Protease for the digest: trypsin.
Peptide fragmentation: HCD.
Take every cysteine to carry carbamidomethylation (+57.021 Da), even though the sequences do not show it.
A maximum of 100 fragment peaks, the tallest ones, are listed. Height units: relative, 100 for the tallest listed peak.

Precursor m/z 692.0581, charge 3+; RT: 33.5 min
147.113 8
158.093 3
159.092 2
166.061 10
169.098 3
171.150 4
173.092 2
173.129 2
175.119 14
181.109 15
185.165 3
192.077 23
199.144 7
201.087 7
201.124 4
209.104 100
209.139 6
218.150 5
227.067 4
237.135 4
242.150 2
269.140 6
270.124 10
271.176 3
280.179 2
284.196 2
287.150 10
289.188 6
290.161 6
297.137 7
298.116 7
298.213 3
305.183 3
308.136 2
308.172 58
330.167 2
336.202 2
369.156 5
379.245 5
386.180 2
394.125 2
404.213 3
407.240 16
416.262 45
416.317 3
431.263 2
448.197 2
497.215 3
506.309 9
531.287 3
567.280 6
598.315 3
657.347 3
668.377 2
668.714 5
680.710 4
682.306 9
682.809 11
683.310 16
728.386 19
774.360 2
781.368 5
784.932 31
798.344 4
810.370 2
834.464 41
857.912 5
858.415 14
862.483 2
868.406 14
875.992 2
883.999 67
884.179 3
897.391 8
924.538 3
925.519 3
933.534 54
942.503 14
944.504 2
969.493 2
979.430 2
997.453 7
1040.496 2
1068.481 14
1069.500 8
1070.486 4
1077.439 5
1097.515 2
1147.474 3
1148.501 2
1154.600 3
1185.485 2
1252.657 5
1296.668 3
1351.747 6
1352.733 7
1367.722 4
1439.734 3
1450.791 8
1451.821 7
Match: AHVVVIAATNRPNSIDGALR 99%
Chemical formula: C89H152N30O27; Theoretical neutral mass: 2073.1443 Da; Precursor error: +3.9 ppm; Backbone bonds with an ion: 11 of 19; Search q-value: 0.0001
Fragment annotation:
158.093,y(1)-NH3+
171.150,VV-CO internal
173.092,AT internal
173.129,SI-CO internal
175.119,y(1)+
181.109,a(2)+
199.144,VV internal
201.124,SI internal
209.104,b(2)+
209.139,HV-CO internal
237.135,HV internal
242.150,GAL internal
271.176,y(2)-NH3+
280.179,a(3)+
284.196,VIA internal
290.161,b(3)-H2O+
298.213,VVV internal
308.172,b(3)+
336.202,HVV internal
379.245,a(4)+
407.240,b(4)+
416.262,y(4)+
506.309,b(5)+
531.287,y(5)+
598.315,y(11)-NH3++
657.347,y(12)++
668.377,y(19)+++
668.714,y(19)+++ isotope
728.386,y(14)++
784.932,y(15)++
834.464,y(16)++
883.999,y(17)++
933.534,y(18)++
942.503,y(9)+
1296.668,y(12)-NH3+